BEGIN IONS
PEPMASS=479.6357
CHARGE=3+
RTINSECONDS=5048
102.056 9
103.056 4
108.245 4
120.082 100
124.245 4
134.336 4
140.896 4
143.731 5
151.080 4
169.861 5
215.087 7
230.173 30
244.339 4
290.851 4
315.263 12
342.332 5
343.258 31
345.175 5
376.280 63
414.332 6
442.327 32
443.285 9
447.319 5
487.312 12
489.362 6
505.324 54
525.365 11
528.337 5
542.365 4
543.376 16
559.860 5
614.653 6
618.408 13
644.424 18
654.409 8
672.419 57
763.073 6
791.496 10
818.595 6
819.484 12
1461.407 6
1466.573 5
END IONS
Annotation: 376.280 is y1; 505.324 is y2; 618.408 is y3; 343.258 is b1; 442.327 is b2; 543.376 is b3; 672.419 is b4; 819.484 is b5; 487.312 is y2-H2O; 525.365 is b3-H2O; 654.409 is b4-H2O; 315.263 is a1; 414.332 is a2; 644.424 is a4; 791.496 is a5; 102.056 is immonium E; 120.082 is immonium F; 230.173 is tag ion
Match: [+229.1629]-LVTEFLEK[+229.1629], probability 0.99
Mods: a TMT 6/10/11-plex tag on the N-terminus and a TMT 6/10/11-plex tag on K8; Calculated monoisotopic mass: 1435.8692 Da; Error: +11.2 ppm; Source protein: All-trans-retinol dehydrogenase [NAD(+)] ADH7 (Adh7, Q64437); Position in protein: 331-338; Order not fixed by the main ion series: none

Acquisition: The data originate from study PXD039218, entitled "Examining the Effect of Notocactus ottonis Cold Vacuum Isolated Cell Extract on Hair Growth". Recorded for this sample: organism: Mus musculus; material: skin; treatment: vehicle (propylene glycol, ethanol, water); time: 1 week; fraction: 4. The sample was digested using trypsin. These are HCD spectra acquired on Q Exactive.